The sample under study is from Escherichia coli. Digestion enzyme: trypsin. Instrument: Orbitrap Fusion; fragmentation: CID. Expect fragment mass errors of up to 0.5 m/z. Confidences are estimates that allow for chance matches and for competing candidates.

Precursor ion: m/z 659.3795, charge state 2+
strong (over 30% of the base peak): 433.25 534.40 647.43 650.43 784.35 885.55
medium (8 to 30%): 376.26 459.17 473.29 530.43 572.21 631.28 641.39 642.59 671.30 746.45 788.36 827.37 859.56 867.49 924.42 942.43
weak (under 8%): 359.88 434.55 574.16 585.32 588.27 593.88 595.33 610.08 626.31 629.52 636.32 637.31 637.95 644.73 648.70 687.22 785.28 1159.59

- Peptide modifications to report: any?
  Yes, the peptide bears a TMT 6/10/11-plex tag on K10.

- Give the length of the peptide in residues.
  The peptide has 10 residues.

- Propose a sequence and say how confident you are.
  DDEVIVLTGK(tmt)
ID confidence: 0.99

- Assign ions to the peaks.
  y1 376.26
y2 433.25
b4 459.17
y3 534.40
b5 572.21
y4-H2O 629.52
y4 647.43
precursor-H2O^2 650.43
b6 671.30
y5 746.45
b7 784.35
b7+i 785.28
y6 859.56
b8-H2O 867.49
b8 885.55
b9-H2O 924.42
b9 942.43

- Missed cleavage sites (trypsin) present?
  Missed cleavages: none.